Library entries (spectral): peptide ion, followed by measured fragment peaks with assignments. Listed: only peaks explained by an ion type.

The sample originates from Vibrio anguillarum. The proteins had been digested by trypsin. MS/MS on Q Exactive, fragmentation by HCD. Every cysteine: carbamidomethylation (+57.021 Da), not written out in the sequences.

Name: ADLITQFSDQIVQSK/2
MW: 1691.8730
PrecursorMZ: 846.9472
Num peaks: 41
120.081 271 immonium F
129.103 305 y1-H2O
130.087 105 y1-NH3
147.113 159 y1
159.077 61 a2
185.165 81 internal-IV-CO
187.072 165 b2
187.144 97 internal-IT-CO
197.129 59 internal-IT-H2O
199.181 140 internal-LI-CO
201.124 66 internal-DL-CO
212.103 59 internal-TQ-H2O
213.160 57 internal-IV
215.139 170 internal-IT
227.176 71 internal-LI
228.135 60 internal-VQ
229.119 70 internal-DL
230.114 221 internal-TQ
234.145 355 y2
242.150 72 internal-QI
272.161 131 a3
300.156 999 b3
328.223 54 internal-LIT
331.125 95 internal-SDQ
344.193 194 y3-H2O
345.177 251 y3-NH3
362.204 269 y3
385.245 107 a4
413.240 95 b4
444.211 71 internal-SDQI
461.272 353 y4
478.195 54 internal-QFSD
514.289 67 b5
574.357 88 y5
702.414 105 y6
817.445 58 y7
904.474 209 y8
1051.543 232 y9
1162.578 69 y10-NH3
1179.606 64 y10
1280.652 211 y11
Assignment confidence: 0.99

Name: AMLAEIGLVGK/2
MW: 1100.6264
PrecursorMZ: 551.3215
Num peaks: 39
84.045 66 immonium E-H2O
84.081 107 immonium K-NH3
86.097 999 immonium L/I
102.055 32 immonium E
104.053 101 immonium M
129.102 159 y1-H2O
130.086 85 y1-NH3
143.118 28 internal-IG-CO
147.113 113 y1
157.097 26 internal-VG
157.134 131 internal-LA-CO
171.113 31 internal-IG
173.092 28 internal-AE-CO
175.090 733 a2
185.129 163 internal-LA
185.165 33 internal-LV-CO
186.124 49 y2-H2O
187.108 23 y2-NH3
201.087 48 internal-AE
203.085 584 b2
204.134 240 y2
213.160 23 internal-LV
215.139 24 internal-EI-CO
217.137 82 internal-ML-CO
243.134 32 internal-EI
245.132 32 internal-ML
270.182 27 internal-GLV
284.197 41 internal-IGL
303.202 138 y3
314.171 62 internal-LAE
316.169 105 b3
371.193 58 internal-AEIG
387.205 22 b4
413.240 25 internal-EIGL
473.308 117 y5
586.393 67 y6
715.435 56 y7
786.472 96 y8
899.561 43 y9
Assignment confidence: 0.99

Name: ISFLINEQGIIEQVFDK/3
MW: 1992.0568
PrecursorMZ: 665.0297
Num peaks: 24
147.113 579 y1
173.129 471 a2
183.113 271 b2-H2O
201.124 463 b2
244.130 183 y2-H2O
262.139 497 y2
330.182 842 b3-H2O
339.168 341 internal-INE-H2O
348.192 829 b3
357.177 356 internal-INE
371.192 426 internal-IEQ
372.152 251 internal-NEQ
409.209 999 y3
429.173 172 internal-NEQG
433.282 187 a4
443.266 225 b4-H2O
461.276 532 b4
470.263 183 internal-LINE
508.276 392 y4
619.312 250 y5-NH3
636.336 300 y5
765.379 489 y6
878.463 806 y7
1048.569 306 y9
Assignment confidence: 0.99

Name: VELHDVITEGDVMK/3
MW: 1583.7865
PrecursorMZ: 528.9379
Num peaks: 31
110.072 999 immonium H
129.102 766 y1-H2O
130.086 527 y1-NH3
147.113 846 y1
187.144 143 internal-IT-CO
197.129 78 internal-IT-H2O
201.124 395 a2
203.103 206 internal-TE-CO
213.087 36 internal-TE-H2O
215.139 173 internal-IT
223.155 74 internal-LH-CO
229.119 210 b2
231.098 213 internal-TE
251.151 265 internal-LH
253.094 383 internal-HD
272.124 165 internal-GDV
278.153 465 y2
302.098 72 internal-EGD
352.163 121 internal-HDV
366.177 194 internal-LHD
377.222 136 y3
380.193 41 internal-ELH
403.146 124 internal-TEGD
465.246 36 internal-LHDV
479.264 43 b4
495.221 76 internal-ELHD
549.271 246 y5
594.288 417 b5
678.315 123 y6
693.356 255 b6
779.361 228 y7
Assignment confidence: 0.99